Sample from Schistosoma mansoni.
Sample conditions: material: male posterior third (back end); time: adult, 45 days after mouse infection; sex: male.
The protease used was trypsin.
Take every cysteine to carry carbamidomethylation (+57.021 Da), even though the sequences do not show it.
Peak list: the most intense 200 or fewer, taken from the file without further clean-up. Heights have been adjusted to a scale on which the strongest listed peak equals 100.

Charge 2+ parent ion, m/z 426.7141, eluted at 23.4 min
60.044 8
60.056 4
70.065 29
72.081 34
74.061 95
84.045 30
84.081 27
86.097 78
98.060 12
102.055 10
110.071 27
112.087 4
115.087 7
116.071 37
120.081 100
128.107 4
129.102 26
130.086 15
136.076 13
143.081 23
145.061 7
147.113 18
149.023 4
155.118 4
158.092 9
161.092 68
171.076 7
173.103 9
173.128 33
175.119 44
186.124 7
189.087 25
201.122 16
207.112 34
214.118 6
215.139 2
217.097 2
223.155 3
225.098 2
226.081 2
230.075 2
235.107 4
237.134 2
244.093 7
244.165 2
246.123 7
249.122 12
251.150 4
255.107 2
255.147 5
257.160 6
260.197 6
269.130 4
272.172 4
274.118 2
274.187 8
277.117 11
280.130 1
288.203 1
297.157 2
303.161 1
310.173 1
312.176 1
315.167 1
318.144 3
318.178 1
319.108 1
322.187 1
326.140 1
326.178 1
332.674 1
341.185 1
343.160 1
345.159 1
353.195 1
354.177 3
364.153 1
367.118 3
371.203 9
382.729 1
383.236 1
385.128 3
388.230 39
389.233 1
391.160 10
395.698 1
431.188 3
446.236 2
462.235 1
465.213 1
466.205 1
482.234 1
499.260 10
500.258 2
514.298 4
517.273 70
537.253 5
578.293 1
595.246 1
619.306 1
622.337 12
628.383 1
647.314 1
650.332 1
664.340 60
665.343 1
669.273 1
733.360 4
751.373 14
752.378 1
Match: TSFENVR
Probability correct: 99%
Mods: none; Chemical formula: C36H57N11O13; Calculated mass: 851.4137 Da; Matched intensity: 60%; Bond coverage: 6 of 6
Peak labels:
- 175.119: y1
- 274.187: y2
- 388.230: y3
- 517.273: y4
- 664.340: y5
- 332.674: y5++
- 751.373: y6
- 189.087: b2
- 158.092: y1-NH3
- 257.160: y2-NH3
- 371.203: y3-NH3
- 499.260: y4-H2O
- 647.314: y5-NH3
- 733.360: y6-H2O
- 171.076: b2-H2O
- 318.144: b3-H2O
- 74.061: a1
- 161.092: a2
- 186.124: internal NV-CO
- 207.112: internal SF-CO
- 214.118: internal NV
- 217.097: internal SF-H2O
- 226.081: internal EN-H2O
- 235.107: internal SF
- 244.093: internal EN
- 249.122: internal FE-CO
- 277.117: internal FE
- 343.160: internal ENV
- 364.153: internal SFE
- 391.160: internal FEN
- 60.044: immonium S
- 72.081: immonium V
- 84.045: immonium E-H2O
- 102.055: immonium E
- 112.087: immonium R-NH3
- 120.081: immonium F
- 389.233: y3 13C
- 665.343: y5 13C
- 752.378: y6 13C